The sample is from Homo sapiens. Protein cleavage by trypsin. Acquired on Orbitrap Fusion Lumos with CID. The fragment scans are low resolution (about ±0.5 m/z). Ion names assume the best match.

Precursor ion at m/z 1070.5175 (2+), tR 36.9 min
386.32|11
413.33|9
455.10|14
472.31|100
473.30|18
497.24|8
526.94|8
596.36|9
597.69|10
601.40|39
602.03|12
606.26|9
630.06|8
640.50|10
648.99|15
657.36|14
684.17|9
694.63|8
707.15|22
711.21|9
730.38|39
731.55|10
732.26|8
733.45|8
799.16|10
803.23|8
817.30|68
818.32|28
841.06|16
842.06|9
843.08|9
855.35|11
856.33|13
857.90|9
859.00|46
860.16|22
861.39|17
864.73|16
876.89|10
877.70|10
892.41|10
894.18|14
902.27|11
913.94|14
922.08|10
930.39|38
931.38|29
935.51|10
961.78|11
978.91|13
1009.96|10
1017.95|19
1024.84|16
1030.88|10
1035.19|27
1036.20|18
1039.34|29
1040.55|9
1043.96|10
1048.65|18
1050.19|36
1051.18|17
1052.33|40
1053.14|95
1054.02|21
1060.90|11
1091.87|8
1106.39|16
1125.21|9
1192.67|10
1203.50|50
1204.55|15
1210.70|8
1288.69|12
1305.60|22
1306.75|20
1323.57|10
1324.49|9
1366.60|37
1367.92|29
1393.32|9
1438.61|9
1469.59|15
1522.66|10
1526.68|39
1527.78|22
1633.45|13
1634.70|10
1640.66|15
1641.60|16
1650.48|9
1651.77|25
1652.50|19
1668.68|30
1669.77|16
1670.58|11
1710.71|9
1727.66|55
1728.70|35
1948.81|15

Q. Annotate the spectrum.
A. 472.31 y4 | 601.40 y5 +E | 730.38 y6 +E | 817.30 y7 +S | 930.39 y8 +L | 1203.50 y11 +EGS | 1366.60 y12 +Y | 1469.59 y13 +C | 1526.68 y14 +G | 1640.66 y15 +N | 1727.66 y16 +S | 913.94 y17++ +V | 413.33 b4 | 1323.57 b13 | 1668.68 b16 +SEE | 1710.71 y16-NH3 | 596.36 b6-H2O | 1106.39 b11-NH3 | 1305.60 b13-H2O | 1522.66 b15-NH3 | 1948.81 b19-NH3 | 473.30 y4 isotope | 731.55 y6 isotope | 818.32 y7 isotope | 931.38 y8 isotope | 1204.55 y11 isotope | 1306.75 b13-H2O isotope | 1324.49 b13 isotope | 1527.78 y14 isotope | 1641.60 y15 isotope | 1669.77 b16 isotope | 1728.70 y16 isotope

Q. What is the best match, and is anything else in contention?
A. LSLVSNGCYEGSLSEEPSIR
Confidence in the match: 99%
Alternative assignments: none in contention